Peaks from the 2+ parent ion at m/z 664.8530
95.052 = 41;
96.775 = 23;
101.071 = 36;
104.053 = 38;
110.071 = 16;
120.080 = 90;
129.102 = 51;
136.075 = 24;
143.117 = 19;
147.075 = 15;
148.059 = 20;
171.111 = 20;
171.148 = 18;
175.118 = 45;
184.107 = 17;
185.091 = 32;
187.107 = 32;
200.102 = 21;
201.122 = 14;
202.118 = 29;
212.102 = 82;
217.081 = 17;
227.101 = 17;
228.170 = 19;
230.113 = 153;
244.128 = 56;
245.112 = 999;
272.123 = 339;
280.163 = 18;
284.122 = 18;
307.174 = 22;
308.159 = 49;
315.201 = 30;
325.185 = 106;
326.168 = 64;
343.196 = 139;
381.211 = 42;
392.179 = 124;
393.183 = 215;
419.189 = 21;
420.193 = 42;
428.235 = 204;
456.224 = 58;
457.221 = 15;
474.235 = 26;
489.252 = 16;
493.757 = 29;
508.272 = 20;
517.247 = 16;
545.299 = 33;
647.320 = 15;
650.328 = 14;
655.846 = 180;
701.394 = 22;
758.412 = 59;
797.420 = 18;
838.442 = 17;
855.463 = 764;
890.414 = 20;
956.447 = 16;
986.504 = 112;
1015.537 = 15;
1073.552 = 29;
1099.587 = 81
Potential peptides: {"QTLMPGGVSSPVR": "firm"}
PTMs: none
Elemental formula: C56H97N17O18S
Precursor mass error: -0.3 ppm
Explained intensity: 56%
Bond coverage: 7 of 12
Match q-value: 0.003
Cleavage: one end was not made by the enzyme
Order not fixed by the main ion series: Q1-T2, G7-V8, S9-V12
Peak annotations:
101.071: a(1)
104.053: imm. M
175.118: y(1)
185.091: int(SP)
187.107: int(VS)
202.118: a(2)
212.102: b(2)-H2O
230.113: b(2)
244.128: int(GVS)
272.123: int(SSP)
315.201: a(3)
325.185: b(3)-H2O
326.168: b(3)-NH3
343.196: b(3)
428.235: y(9)^2
456.224: b(4)-H2O
474.235: b(4)
493.757: y(10)^2
545.299: y(5)
655.846: precursor-H2O^2
701.394: y(7)
758.412: y(8)
838.442: y(9)-NH3
855.463: y(9)
986.504: y(10)
1099.587: y(11)

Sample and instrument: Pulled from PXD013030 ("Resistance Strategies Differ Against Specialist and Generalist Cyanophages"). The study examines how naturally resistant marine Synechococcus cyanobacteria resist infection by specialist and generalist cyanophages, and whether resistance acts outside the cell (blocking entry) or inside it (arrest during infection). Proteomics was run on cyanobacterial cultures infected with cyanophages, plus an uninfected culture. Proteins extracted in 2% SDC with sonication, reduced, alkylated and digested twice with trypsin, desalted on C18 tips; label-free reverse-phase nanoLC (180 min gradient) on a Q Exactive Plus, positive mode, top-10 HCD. Conditions of this sample: organism: Synechococcus; treatment: cyanophage infection. Enzyme used for proteolysis: trypsin. Method used for fragmentation: HCD.